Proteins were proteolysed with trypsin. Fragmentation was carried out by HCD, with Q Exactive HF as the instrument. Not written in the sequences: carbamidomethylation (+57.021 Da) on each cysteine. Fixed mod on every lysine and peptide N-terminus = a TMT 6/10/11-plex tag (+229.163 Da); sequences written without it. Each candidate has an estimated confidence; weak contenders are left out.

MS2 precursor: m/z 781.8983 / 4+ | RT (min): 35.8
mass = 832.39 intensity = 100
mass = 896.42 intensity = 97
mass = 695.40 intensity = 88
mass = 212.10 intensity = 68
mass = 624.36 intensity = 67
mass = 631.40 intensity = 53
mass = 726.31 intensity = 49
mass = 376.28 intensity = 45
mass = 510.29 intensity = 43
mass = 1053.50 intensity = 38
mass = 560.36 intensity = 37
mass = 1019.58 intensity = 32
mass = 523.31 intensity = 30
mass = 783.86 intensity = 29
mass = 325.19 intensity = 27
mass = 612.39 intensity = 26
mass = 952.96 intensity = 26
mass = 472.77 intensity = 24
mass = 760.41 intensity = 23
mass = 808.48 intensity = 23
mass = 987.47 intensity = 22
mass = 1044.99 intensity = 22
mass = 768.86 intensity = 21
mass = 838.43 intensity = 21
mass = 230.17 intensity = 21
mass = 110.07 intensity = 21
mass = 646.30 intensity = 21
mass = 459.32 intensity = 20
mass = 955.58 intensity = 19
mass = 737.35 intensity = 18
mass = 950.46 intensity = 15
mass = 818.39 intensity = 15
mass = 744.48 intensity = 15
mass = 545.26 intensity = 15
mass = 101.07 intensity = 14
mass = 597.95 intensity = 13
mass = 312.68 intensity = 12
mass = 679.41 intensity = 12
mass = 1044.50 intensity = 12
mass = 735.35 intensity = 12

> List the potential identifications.
DLENHHNSDCLVQLSNPNIATM[+15.9949]K (confidence 99%)

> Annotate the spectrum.
101.07 imm. Q; 110.07 imm. H; 212.10 int NP; 230.17 whole tag; 312.68 y3++; 325.19 int PNI; 376.28 y1; 459.32 y2-CH4SO; 510.29 y7++; 523.31 y2; 545.26 b7++; 560.36 y3-CH4SO; 597.95 b13+++; 624.36 y3; 631.40 y4-CH4SO; 646.30 b9++; 695.40 y4; 726.31 b10++; 744.48 y5-CH4SO; 808.48 y5; 832.39 b12++; 838.43 b5; 896.42 b13++; 952.96 b14++; 955.58 y7-CH4SO; 987.47 b15-H2O++; 1019.58 y7; 1044.50 b16-H2O++; 1044.99 b16-NH3++; 1053.50 b16++

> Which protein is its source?
Uridine phosphorylase (Upp1, Q499V1), residues 10 to 32.

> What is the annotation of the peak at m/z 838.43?
The peak at m/z 838.43 comes from b5, that is, the first 5 residues (DLENH), charge 1+.

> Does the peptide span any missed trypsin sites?
Zero.